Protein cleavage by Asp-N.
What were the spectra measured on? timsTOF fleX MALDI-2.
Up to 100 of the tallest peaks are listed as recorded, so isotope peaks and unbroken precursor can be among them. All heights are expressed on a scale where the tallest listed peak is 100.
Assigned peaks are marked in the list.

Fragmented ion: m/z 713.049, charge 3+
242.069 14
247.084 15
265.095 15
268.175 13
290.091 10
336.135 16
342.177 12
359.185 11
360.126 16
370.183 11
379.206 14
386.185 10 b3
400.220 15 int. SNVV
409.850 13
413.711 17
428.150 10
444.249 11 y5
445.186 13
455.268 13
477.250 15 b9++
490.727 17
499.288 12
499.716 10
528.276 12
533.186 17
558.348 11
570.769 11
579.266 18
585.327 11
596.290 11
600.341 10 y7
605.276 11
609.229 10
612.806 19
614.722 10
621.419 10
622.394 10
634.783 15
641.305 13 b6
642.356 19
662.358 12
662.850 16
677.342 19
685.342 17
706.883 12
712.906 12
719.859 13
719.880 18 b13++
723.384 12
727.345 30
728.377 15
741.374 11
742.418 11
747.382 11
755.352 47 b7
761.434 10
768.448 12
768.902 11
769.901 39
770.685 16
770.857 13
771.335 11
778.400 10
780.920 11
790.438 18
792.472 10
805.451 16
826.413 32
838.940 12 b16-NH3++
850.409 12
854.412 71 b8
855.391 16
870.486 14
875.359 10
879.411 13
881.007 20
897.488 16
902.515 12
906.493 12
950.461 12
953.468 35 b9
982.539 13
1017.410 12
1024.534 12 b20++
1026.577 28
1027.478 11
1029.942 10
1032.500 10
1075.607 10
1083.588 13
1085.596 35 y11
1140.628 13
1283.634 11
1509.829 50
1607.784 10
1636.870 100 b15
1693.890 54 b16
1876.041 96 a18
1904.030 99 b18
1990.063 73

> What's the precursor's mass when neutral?
Applying (m/z − 1.00728) × 3 yields 2136.125 Da.

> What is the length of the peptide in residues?
Its length is 21 residues.

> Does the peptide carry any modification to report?
No.

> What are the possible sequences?
DNRPASNVVVTERVVGPISGA
Confidence in the match: 99%
Other contenders: none

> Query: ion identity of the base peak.
m/z 1636.870 corresponds to b15, i.e. the first 15 residues (DNRPASNVVVTERVV), charge 1+.

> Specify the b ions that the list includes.
b3, b6, b7, b8, b9, b13, b15, b16, b18 and b20.